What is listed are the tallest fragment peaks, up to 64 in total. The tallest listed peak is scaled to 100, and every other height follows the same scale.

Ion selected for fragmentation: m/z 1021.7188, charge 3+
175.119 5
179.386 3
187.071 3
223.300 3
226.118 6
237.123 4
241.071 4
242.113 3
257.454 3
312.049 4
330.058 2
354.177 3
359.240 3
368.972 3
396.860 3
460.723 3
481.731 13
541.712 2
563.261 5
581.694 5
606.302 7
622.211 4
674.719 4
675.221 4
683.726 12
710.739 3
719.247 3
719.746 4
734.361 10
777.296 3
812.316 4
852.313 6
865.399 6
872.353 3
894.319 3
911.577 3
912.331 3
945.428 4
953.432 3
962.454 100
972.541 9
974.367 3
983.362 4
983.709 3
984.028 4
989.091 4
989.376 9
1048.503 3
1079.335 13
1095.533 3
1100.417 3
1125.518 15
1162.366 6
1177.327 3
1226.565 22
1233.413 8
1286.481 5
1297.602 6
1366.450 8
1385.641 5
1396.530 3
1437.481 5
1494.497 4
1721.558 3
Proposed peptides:
#1 [Acetyl]-S[Phospho]DEEHT[Phospho]FETADAGSSATYPMQC[Carbamidomethyl]SALR | 95%
Calculated mass: 3062.1348 Da; Mass error: -0.1 ppm; Matched intensity: 60%; Backbone bonds with an ion: 9 of 25; Order not shown by the fragments: S1-S15, C22-S23, A24-L25
Peaks accounted for:
175.119 5 y1
179.386 3 ?
187.071 3 int. AD
223.300 3 ?
226.118 6 ?
237.123 4 ?
241.071 4 ?
242.113 3 ?
257.454 3 ?
312.049 4 ?
330.058 2 ?
354.177 3 ?
359.240 3 y3
368.972 3 ?
396.860 3 ?
460.723 3 ?
481.731 13 y8++
541.712 2 ?
563.261 5 y9++
581.694 5 ?
606.302 7 y5
622.211 4 b5-H3PO4
674.719 4 ?
675.221 4 ?
683.726 12 b11-H3PO4++
710.739 3 ?
719.247 3 b12-H3PO4++
719.746 4 b12-H3PO4++ iso1
734.361 10 y6
777.296 3 ?
812.316 4 ?
852.313 6 ?
865.399 6 y7
872.353 3 ?
894.319 3 ?
911.577 3 ?
912.331 3 ?
945.428 4 y8-NH3
953.432 3 ?
962.454 100 y8
972.541 9 ?
974.367 3 ?
983.362 4 ?
983.709 3 ?
984.028 4 ?
989.091 4 ?
989.376 9 ?
1048.503 3 ?
1079.335 13 b8-H3PO4
1095.533 3 ?
1100.417 3 ?
1125.518 15 y9
1162.366 6 ?
1177.327 3 ?
1226.565 22 y10
1233.413 8 ?
1286.481 5 ?
1297.602 6 y11
1366.450 8 b11-H3PO4
1385.641 5 ?
1396.530 3 ?
1437.481 5 b12-H3PO4
1494.497 4 b13-H3PO4
1721.558 3 ?

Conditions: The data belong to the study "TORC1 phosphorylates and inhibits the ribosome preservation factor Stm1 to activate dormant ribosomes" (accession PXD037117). The study's record names Saccharomyces cerevisiae and Homo sapiens. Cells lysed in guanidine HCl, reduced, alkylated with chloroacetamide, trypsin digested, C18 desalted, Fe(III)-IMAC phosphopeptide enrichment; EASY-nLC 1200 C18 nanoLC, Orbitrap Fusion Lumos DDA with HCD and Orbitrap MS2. Sample details: extract: phosphopeptides (Fe(III)-IMAC enrichment). What were the spectra measured on? Orbitrap Fusion Lumos.